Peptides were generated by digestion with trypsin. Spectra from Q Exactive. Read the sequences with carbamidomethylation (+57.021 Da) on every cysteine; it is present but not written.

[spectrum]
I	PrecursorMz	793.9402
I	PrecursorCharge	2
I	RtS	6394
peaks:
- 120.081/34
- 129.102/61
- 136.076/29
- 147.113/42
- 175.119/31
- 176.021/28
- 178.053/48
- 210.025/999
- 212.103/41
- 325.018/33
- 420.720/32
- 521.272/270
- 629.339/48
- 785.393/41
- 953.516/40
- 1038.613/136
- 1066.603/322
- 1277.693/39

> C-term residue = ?
Lysine (K)

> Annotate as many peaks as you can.
147.113 y1 +K; 521.272 y4 +PNY; 629.339 b5; 420.720 b7²⁺ +NP; 953.516 b8 +L; 1066.603 b9 +L; 1277.693 b11 +PN; 129.102 y1-H2O; 1038.613 a9; 120.081 imm(F); 136.076 imm(Y)

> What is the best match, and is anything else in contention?
  LFRPDNPLLPNYK (99%)